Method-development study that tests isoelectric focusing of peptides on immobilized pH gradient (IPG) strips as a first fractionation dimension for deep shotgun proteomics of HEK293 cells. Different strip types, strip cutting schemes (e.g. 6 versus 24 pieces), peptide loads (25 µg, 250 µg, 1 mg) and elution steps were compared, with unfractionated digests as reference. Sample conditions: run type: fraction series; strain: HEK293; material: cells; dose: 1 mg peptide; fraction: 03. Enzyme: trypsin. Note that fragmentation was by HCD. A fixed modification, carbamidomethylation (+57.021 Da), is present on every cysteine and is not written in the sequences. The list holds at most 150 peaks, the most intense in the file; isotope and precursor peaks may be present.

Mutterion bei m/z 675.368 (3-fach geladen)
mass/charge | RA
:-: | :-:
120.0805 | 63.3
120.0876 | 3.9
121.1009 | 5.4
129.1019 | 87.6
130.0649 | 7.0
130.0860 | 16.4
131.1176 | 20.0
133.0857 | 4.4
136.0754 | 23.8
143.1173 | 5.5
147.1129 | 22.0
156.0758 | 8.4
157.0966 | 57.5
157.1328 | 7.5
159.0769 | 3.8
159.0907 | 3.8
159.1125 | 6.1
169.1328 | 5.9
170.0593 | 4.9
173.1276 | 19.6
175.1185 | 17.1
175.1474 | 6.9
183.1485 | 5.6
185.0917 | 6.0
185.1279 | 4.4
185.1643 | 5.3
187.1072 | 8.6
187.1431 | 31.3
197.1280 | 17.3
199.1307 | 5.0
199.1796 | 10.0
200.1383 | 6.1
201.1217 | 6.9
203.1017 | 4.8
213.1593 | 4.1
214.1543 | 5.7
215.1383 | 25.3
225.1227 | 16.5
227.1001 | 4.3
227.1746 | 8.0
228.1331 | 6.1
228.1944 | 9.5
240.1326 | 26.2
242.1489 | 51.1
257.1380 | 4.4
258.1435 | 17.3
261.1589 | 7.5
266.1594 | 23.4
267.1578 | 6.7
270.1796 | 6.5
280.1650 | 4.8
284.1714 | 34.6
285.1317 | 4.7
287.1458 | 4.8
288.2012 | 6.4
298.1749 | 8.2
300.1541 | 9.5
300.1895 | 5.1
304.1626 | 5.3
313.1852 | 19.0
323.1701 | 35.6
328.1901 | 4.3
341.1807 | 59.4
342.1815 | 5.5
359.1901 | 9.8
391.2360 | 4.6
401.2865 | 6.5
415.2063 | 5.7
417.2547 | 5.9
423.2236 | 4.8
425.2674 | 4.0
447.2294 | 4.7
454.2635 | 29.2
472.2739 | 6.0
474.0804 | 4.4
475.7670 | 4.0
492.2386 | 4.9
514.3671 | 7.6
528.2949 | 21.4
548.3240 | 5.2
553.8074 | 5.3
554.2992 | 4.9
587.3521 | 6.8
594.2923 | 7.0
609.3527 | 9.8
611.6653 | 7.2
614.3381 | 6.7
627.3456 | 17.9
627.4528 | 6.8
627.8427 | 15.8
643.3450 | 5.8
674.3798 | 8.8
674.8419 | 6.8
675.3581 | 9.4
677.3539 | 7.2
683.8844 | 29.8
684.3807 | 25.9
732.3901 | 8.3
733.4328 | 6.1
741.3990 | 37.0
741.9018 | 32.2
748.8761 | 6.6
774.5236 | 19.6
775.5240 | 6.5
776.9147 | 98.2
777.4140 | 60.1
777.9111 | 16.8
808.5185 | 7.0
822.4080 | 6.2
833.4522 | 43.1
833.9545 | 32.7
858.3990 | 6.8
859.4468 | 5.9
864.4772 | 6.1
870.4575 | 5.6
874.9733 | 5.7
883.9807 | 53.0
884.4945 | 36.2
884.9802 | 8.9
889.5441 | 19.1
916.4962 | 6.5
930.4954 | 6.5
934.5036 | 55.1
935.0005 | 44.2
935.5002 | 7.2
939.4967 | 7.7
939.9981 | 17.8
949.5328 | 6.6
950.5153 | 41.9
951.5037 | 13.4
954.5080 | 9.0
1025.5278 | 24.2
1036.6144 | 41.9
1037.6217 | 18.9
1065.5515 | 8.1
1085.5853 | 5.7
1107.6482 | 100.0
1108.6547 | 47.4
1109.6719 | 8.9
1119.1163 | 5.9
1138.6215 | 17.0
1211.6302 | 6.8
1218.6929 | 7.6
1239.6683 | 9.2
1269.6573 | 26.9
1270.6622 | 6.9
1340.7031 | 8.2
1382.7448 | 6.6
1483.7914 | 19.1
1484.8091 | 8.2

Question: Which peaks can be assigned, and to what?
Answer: {"120.0805": "immonium F", "129.1019": "a1", "130.0860": "y1-NH3", "147.1129": "y1", "157.0966": "b1", "157.1328": "int. LA-CO", "185.0917": "int. TT-H2O", "185.1279": "int. LA", "187.1431": "int. TL-CO", "197.1280": "int. TL-H2O", "203.1017": "int. TT", "215.1383": "int. TL", "240.1326": "b2-H2O", "258.1435": "b2", "261.1589": "int. LF", "266.1594": "y2-H2O", "284.1714": "y2", "300.1541": "int. LAD", "341.1807": "b3-H2O", "342.1815": "b3-H2O isotope", "359.1901": "b3", "415.2063": "y3", "423.2236": "int. PPID", "454.2635": "b4-H2O", "472.2739": "b4", "528.2949": "y4", "553.8074": "y9^2+", "627.3456": "y10^2+", "627.8427": "y10^2+ isotope", "683.8844": "y11^2+", "684.3807": "y11^2+ isotope", "732.3901": "y12-H2O^2+", "741.3990": "y12^2+", "741.9018": "y12^2+ isotope", "776.9147": "y13^2+", "777.4140": "y13^2+ isotope", "777.9111": "y13^2+ 2nd isotope", "833.4522": "y14^2+", "833.9545": "y14^2+ isotope", "874.9733": "y15-H2O^2+", "883.9807": "y15^2+", "930.4954": "b16-H2O^2+", "934.5036": "y16^2+", "935.0005": "y16^2+ isotope", "935.5002": "y16^2+ 2nd isotope", "939.4967": "b16^2+", "950.5153": "y8"}

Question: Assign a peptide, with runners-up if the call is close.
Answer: (+43.01)-LTTLADLFRPPIDLMHK
Chance of being right: 0.99